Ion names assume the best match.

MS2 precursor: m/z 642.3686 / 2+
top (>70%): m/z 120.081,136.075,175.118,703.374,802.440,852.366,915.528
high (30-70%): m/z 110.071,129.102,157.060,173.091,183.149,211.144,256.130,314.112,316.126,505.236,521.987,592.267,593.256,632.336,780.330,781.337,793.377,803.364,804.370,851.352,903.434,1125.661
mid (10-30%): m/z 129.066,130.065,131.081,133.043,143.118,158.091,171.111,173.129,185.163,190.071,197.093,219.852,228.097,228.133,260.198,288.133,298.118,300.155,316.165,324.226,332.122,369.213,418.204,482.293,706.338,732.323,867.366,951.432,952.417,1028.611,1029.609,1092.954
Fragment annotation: 175.118 -> y(1); 632.336 -> y(6); 703.374 -> y(7); 802.440 -> y(8); 915.528 -> y(9); 1028.611 -> y(10); 1125.661 -> y(11); 256.130 -> b(2); 369.213 -> b(3); 482.293 -> b(4); 158.091 -> y(1)-NH3; 131.081 -> a(1); 228.133 -> a(2); 324.226 -> internal PIL; 1029.609 -> y(10) iso1
Proposed peptide: (+57.02)-TPILVATDVAAR
Reliability: 0.75
Measured neutral mass: 1282.723 Da

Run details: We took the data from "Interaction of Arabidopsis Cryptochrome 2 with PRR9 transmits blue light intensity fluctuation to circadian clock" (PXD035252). The sample was sourced from Arabidopsis thaliana. The study asks how blue light intensity reaches the Arabidopsis circadian clock, showing that CRY2 binds the clock protein PRR9 and limits its phosphorylation. Immunoprecipitation-mass spectrometry of PRR9-GFP from blue-light-exposed transgenic seedlings, in biological replicates, was used to map in vivo PRR9 phosphorylation sites. Sample conditions: genotype: PRR9:PRR9-GFP transgenic; material: seedlings; treatment: blue light 40 µmol m-2 s-1; time: 5 h blue light from ZT0 (ZT5); medium: MS medium with 3% sucrose; extract: GFP-Trap immunoprecipitation of PRR9-GFP, on-bead trypsin digest. Proteolysis: trypsin. Spectra were acquired by HCD fragmentation; the instrument was Orbitrap Fusion Lumos.